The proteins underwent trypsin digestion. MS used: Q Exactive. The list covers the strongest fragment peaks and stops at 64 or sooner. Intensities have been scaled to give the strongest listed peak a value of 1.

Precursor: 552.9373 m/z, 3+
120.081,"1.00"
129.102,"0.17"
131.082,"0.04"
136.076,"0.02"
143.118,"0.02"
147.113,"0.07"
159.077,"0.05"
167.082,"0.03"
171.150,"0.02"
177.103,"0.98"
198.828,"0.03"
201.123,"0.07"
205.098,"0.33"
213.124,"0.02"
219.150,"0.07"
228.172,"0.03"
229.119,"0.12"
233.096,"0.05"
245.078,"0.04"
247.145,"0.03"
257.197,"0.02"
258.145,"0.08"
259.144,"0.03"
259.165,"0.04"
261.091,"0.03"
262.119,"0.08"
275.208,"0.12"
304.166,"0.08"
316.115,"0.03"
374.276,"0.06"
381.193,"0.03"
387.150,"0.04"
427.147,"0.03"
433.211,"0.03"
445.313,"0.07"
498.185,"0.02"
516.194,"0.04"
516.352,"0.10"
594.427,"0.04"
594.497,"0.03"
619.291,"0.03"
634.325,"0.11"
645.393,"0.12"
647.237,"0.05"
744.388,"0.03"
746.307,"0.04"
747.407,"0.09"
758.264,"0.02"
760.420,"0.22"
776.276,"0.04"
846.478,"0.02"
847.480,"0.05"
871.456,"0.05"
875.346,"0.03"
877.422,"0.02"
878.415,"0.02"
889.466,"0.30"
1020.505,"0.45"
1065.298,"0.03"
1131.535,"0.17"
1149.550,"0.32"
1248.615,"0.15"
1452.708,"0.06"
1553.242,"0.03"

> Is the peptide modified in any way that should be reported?
No reportable modification.

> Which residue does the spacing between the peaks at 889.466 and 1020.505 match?
The gap comes to 131.039. The residue that fits is methionine (M), residue mass 131.040.

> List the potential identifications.
GFGFVEMEDEAAVKK
Estimated probability: 99%

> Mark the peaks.
- 120.08: immonium F
- 177.10: a2
- 1020.51: y9
- 205.10: b2
- 1149.55: y10
- 889.47: y8
- 760.42: y7
- 129.10: y1-H2O
- 1131.54: y10-H2O
- 1248.62: y11
- 645.39: y6
- 275.21: y2
- 229.12: int(VE)
- 516.35: y5
- 262.12: b3
- 304.17: int(GFV)
- 201.12: int(VE-CO)
- 219.15: int(FV-CO)
- 147.11: y1
- 445.31: y4
- 1452.71: y13
- 374.28: y3
- 233.10: int(EM-CO)
- 871.46: y8-H2O
- 387.15: int(DEAA)
- 245.08: int(ED)
- 619.29: b6-H2O
- 316.12: int(DEA)
- 247.15: int(FV)
- 228.17: int(VK)
- 261.09: int(EM)
- 433.21: int(GFVE)
- 257.20: y2-H2O

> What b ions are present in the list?
b2 and b3.

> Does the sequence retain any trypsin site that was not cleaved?
1 found, after K14.

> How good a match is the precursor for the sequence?
We calculate m/z 552.9361, so the error is +2.1 ppm.

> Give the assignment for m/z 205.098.
That peak, m/z 205.098, is b2: the first 2 residues (GF), charge 1+.